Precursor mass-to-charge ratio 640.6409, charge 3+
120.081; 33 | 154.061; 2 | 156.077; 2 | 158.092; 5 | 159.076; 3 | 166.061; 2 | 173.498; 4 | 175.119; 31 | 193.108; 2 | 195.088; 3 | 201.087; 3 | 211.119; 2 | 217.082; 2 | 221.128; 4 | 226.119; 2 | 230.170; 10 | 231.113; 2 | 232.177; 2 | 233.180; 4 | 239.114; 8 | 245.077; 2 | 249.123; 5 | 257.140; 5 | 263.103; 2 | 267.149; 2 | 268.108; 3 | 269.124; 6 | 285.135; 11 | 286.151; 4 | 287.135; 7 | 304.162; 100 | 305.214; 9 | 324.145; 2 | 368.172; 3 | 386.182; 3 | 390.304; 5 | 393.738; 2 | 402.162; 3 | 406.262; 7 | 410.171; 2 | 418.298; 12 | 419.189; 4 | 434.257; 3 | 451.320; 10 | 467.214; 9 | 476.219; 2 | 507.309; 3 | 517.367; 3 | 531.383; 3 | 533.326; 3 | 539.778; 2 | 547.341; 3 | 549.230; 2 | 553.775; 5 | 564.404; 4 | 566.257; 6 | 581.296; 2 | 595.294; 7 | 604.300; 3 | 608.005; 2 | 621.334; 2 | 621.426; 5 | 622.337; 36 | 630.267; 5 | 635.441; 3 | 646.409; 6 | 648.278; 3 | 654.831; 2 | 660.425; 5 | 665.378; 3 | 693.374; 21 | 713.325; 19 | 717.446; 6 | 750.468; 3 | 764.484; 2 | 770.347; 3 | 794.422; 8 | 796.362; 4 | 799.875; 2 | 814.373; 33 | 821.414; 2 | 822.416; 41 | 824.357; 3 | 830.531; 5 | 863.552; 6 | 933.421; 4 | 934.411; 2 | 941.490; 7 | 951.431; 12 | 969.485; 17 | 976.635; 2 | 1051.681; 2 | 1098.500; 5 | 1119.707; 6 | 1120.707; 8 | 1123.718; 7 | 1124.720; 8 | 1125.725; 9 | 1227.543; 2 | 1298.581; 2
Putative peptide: (tmtpro)-TTDAEFHTFFDER
How sure: 99%
Molecular formula: C80[13C]7H123N19[15N]2O28 | Calculated monoisotopic mass: 1918.9022 Da | Protein match: Prothrombin (F2, P18292) | Organism: Rattus norvegicus | Precursor neutral mass: 1918.901 Da | Order not fixed by the main ion series: none
Marked peaks: 304.162: y2, 822.416: b5, 622.337: b3, 120.081: immonium F, 814.373: y6, 175.119: y1, 693.374: b4, 713.325: y5, 969.485: b6, 951.431: y7, 285.135: internal-FH, 305.214: cleaved tag, 467.214: y7-H2O++, 239.114: internal-HT, 794.422: a5, 406.262: b1, 941.490: a6, 287.135: y2-NH3, 595.294: b8-H2O++, 566.257: y4, 1098.500: y8, 249.123: internal-TF, 553.775: b7++, 257.140: internal-FH-CO, 158.092: y1-NH3, 221.128: internal-TF-CO, 286.151: y2-H2O, 419.189: y3, 796.362: y6-H2O, 933.421: y7-H2O, 604.300: b8++, 507.309: b2, 368.172: internal-FHT-H2O, 386.182: internal-FHT, 402.162: y3-NH3, 665.378: a4, 201.087: internal-AE, 263.103: internal-FD, 1227.543: y9, 245.077: internal-DE, 476.219: y7++, 799.875: b11-H2O++, 1298.581: y10, 549.230: y4-NH3, 217.082: internal-TD, 934.411: y7-NH3, 231.113: internal-TF-H2O, 211.119: internal-HT-CO, 410.171: internal-FFD

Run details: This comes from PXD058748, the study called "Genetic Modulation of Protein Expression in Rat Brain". The sample analysed here came from Rattus norvegicus. Sample conditions: material: whole brain. Digestion: trypsin. The peptide ions were fragmented by HCD; the mass spectrometer was Orbitrap Fusion.